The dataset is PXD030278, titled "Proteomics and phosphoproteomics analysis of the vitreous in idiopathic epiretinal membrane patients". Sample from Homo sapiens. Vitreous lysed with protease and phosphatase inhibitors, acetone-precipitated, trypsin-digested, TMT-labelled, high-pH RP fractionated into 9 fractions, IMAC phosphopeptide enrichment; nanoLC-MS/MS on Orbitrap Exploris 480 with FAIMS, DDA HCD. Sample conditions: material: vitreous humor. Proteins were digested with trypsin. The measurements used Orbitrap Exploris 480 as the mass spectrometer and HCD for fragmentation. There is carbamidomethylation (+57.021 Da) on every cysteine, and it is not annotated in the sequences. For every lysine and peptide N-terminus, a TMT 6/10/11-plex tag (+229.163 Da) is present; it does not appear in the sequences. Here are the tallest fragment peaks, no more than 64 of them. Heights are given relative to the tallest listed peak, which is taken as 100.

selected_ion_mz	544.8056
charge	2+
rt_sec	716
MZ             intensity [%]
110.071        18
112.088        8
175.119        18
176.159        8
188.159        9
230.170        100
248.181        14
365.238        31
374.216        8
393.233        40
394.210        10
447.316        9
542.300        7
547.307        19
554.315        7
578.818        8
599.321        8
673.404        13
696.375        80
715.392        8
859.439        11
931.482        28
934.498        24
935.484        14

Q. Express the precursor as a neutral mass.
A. It is 1087.597 Da, since (m/z − 1.00728) × 2 gives that value.

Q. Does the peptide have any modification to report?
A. No, none to report.

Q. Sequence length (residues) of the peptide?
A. A total of 9 residues.

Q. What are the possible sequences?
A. YPGPAAGAR [99%]

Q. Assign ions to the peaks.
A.
112.088 Imm-R-NH3
175.119 y1
230.170 tag ion
365.238 a1
374.216 y4
393.233 b1
394.210 PGPAA internal
542.300 y6
547.307 b3
599.321 y7
696.375 y8
715.392 b5